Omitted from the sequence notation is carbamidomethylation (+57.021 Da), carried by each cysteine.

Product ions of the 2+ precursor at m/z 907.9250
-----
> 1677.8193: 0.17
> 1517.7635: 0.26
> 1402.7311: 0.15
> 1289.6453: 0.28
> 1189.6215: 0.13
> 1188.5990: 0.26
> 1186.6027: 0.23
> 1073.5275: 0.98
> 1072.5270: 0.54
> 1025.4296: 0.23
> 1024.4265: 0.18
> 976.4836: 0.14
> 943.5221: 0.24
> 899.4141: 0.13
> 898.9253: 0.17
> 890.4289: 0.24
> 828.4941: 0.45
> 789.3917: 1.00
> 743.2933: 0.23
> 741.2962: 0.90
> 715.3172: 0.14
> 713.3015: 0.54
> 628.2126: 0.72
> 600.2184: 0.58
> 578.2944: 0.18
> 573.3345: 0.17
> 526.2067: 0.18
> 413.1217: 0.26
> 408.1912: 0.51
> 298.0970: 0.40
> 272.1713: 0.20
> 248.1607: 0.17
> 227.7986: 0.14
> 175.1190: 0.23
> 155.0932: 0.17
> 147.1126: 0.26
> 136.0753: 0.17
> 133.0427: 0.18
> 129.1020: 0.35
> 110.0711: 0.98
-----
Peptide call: HCDLTNMDGVVTVTPR
Probability: 99%
PTMs: only the fixed ones
Precursor error: -5.3 ppm
Explained intensity: 45%
Protein match: Afadin (Afdn, Q9QZQ1)
Neutral mass: 1813.835 Da
Specificity: one end was not made by the enzyme
Stretches of unproven order: H1-C2, G9-V11, T12-T14
Peak annotations:
* 175.1190 = y1+
* 272.1713 = y2+
* 573.3345 = y5+
* 828.4941 = y8+
* 943.5221 = y9+
* 1188.5990 = y11+
* 1289.6453 = y12+
* 1402.7311 = y13+
* 1517.7635 = y14+
* 298.0970 = b2+
* 413.1217 = b3+
* 526.2067 = b4+
* 741.2962 = b6+
* 713.3015 = b13-NH3++
* 898.9253 = precursor-H2O++
* 899.4141 = precursor-NH3++
* 110.0711 = H immonium
* 133.0427 = C(cam) immonium

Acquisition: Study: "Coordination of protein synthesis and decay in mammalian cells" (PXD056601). The sample was sourced from Mus musculus. The peptides result from digestion with trypsin. Precursors were fragmented using HCD; instrument: Orbitrap Exploris 480.